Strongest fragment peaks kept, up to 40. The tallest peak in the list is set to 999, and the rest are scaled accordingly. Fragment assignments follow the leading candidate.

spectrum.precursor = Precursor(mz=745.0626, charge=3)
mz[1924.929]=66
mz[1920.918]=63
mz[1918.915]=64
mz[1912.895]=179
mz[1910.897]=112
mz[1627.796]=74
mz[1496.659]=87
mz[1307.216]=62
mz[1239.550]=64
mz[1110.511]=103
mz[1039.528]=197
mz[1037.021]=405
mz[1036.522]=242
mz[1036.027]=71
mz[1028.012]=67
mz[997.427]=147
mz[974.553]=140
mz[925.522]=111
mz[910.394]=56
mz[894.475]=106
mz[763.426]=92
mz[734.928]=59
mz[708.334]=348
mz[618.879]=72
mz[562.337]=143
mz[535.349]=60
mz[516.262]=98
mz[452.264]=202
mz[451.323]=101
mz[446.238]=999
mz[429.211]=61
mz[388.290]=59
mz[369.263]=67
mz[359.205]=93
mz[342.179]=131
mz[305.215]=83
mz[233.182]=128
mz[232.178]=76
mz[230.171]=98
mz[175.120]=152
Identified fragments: 175.120 -> y1 +R, 359.205 -> y3 +PS, 446.238 -> y4 +S, 708.334 -> y6 +FD, 910.394 -> y8 +SD, 997.427 -> y9 +S, 1110.511 -> y10 +L, 1239.550 -> y11 +E, 1496.659 -> y13 +QE, 369.263 -> b1²⁺ +[TMTpro]-K[TMTpro], 562.337 -> b4²⁺ +QEE, 618.879 -> b5²⁺ +L, 763.426 -> b8²⁺ +SSD, 894.475 -> b10²⁺ +FD, 342.179 -> y3-NH3, 429.211 -> y4-NH3, 305.215 -> tag ion
Suggested sequence: [TMTpro]-K[TMTpro]QEELSSDFDSPSR (confidence 0.99)
Modified residues: a TMTpro tag on the N-terminus and a TMTpro tag on K1
Formula: C83[13C]14H155N21[15N]4O34
Monoisotopic mass: 2232.1519 Da
Precursor mass error: +6.3 ppm
Matched intensity: 51%
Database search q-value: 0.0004
Source protein: Rho GTPase-activating protein 20 (Arhgap20, Q6IFT4)
Residues: 985-998
Species: Mus musculus
Measured neutral mass: 2232.166 Da
Residues the ladder does not order: Q2-E3, S7-D8, F9-D10, P12-S13

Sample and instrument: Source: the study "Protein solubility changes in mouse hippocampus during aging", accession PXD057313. The sample was obtained from Mus musculus. The sample: run type: fraction series; material: hippocampus; fraction: 34. Protease for the digest: trypsin. Recorded with HCD fragmentation (instrument: Orbitrap Exploris 480).